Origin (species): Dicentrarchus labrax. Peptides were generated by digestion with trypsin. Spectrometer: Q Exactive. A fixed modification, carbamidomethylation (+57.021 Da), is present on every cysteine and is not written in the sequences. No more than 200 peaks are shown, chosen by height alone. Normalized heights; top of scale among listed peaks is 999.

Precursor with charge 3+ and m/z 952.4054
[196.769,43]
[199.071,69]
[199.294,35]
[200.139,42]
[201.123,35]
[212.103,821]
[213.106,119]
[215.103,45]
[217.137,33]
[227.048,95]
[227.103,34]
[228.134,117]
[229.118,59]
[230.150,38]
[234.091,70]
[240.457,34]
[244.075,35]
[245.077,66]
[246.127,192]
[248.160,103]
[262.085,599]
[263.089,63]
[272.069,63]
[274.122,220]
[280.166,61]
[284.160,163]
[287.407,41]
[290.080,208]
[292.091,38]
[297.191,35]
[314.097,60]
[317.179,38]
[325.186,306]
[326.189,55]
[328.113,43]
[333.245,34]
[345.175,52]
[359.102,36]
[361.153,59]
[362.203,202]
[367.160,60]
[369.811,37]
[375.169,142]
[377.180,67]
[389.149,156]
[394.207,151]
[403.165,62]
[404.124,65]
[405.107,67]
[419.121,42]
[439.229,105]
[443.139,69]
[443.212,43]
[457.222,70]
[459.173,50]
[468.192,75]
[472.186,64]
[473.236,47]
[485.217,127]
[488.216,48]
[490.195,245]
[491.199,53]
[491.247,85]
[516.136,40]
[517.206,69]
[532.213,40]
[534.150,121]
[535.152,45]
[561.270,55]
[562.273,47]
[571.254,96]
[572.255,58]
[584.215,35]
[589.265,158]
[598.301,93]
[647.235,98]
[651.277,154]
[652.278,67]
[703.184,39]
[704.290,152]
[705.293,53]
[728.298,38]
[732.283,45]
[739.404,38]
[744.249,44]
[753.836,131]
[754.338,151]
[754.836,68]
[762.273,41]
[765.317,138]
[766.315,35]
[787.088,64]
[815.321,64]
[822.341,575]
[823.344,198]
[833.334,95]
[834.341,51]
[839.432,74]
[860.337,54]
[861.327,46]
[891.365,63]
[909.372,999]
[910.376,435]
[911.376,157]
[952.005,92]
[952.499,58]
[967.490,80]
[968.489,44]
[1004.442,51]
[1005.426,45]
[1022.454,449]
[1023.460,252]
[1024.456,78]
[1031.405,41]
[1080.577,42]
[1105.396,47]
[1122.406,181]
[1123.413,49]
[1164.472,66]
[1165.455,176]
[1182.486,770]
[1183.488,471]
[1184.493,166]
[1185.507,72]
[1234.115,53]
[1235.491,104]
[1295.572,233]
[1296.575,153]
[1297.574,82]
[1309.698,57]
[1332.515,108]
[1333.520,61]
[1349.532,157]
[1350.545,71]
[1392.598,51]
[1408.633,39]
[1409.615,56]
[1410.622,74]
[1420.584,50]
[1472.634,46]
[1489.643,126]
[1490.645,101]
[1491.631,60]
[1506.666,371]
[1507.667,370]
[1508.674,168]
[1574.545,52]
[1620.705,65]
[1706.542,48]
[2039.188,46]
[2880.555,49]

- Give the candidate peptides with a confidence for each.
  TCLDVDECELNPNICLSGNCENTK
Match confidence: 0.99
Also possible: none in contention

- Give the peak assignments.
  int LN-CO: 200.139
int LS: 201.123
int NP: 212.103
int NP 13C: 213.106
int DV: 215.103
int LN: 228.134
int LD: 229.118
y2-H2O+: 230.150
a2+: 234.091
b2-H2O+: 244.075
int DE: 245.077
y4++: 246.127
y2+: 248.160
b2+: 262.085
b2+ 13C: 263.089
int EC-H2O: 272.069
int CL: 274.122
int EC: 290.080
int LNP: 325.186
int LNP 13C: 326.189
y3-NH3+: 345.175
int CLS: 361.153
y3+: 362.203
b3+: 375.169
int CLD: 389.149
y7-NH3++: 403.165
int NCE: 404.124
int DEC: 405.107
int ECE: 419.121
int LNPN: 439.229
int LDVD: 443.212
int DVDE: 459.173
b4-H2O+: 472.186
y4-H2O+: 473.236
int PNIC: 485.217
int CLDV: 488.216
b4+: 490.195
b4+ 13C: 491.199
y4+: 491.247
int CELN: 517.206
int DECE: 534.150
int DECE 13C: 535.152
a5+: 561.270
b5-H2O+: 571.254
b5-H2O+ 13C: 572.255
b5+: 589.265
int PNICL: 598.301
y5+: 651.277
y5+ 13C: 652.278
b6+: 704.290
b6+ 13C: 705.293
y13++: 753.836
y13++ 13C: 754.338
y13++ 13C2: 754.836
y6+: 765.317
y6+ 13C: 766.315
b7-H2O+: 815.321
y7+: 822.341
y7+ 13C: 823.344
b7+: 833.334
b7+ 13C: 834.341
y8-H2O+: 891.365
y8+: 909.372
y8+ 13C: 910.376
y8+ 13C2: 911.376
y9-H2O+: 1004.442
y9-NH3+: 1005.426
y9+: 1022.454
y9+ 13C: 1023.460
y9+ 13C2: 1024.456
b9+: 1122.406
b9+ 13C: 1123.413
y10-H2O+: 1164.472
y10-NH3+: 1165.455
y10+: 1182.486
y10+ 13C: 1183.488
y10+ 13C2: 1184.493
b10+: 1235.491
y11+: 1295.572
y11+ 13C: 1296.575
y11+ 13C2: 1297.574
b11-NH3+: 1332.515
b11-NH3+ 13C: 1333.520
b11+: 1349.532
b11+ 13C: 1350.545
y12-NH3+: 1392.598
y12+: 1409.615
y12+ 13C: 1410.622
y13-NH3+: 1489.643
y13-NH3+ 13C: 1490.645
y13+: 1506.666
y13+ 13C: 1507.667
y13+ 13C2: 1508.674
y14+: 1620.705

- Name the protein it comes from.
  Fibrillin-1 (fbn1, A0A8P4KN02), residues 1315 to 1338.

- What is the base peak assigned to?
  m/z 909.372 is identified as y8+, representing the last 8 residues (SGNCENTK), charge 1+.

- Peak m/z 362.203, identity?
  Ion y3+ is the peak at m/z 362.203: the last 3 residues (NTK), charge 1+.

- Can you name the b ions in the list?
  b2, b3, b4, b5, b6, b7, b9, b10 and b11.